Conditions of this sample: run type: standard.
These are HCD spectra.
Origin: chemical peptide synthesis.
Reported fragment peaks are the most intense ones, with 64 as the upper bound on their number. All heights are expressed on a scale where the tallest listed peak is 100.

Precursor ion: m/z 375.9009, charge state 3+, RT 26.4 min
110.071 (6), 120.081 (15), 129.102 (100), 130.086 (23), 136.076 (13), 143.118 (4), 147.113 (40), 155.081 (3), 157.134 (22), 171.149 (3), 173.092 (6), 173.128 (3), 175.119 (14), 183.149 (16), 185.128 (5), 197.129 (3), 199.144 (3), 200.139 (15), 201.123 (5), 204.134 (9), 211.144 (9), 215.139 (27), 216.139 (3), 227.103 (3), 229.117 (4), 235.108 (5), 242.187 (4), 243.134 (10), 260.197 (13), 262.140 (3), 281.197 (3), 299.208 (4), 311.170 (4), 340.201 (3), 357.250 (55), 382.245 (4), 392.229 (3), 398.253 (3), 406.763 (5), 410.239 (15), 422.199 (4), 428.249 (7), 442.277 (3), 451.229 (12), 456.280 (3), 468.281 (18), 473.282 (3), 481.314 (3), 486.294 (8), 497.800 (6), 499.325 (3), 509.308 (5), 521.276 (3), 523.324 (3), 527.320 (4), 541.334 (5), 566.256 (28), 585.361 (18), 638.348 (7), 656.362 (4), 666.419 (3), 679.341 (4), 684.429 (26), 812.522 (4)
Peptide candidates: {"LEAKVVEPLK": "99%"}
Chemical formula: C52H92N12O15
Explained intensity: 66%
Order not fixed by the main ion series: L1-E2
Peak labels:
y1-H2O+ 129.102
y1-NH3+ 130.086
y1+ 147.113
int(VV-CO) 171.149
int(PL-CO) 183.149
int(VV) 199.144
int(AK) 200.139
int(VE-CO) 201.123
int(PL) 211.144
a2+ 215.139
int(EP) 227.103
int(VE) 229.117
y2-H2O+ 242.187
b2+ 243.134
y2+ 260.197
int(AKV) 299.208
y3+ 357.250
y7-NH3++ 398.253
y7++ 406.763
int(EAKV) 428.249
int(KVVE) 456.280
y4-H2O+ 468.281
y4+ 486.294
y9-H2O++ 497.800
b5-H2O+ 523.324
b5+ 541.334
y5+ 585.361
y6-H2O+ 666.419
y6+ 684.429
y7+ 812.522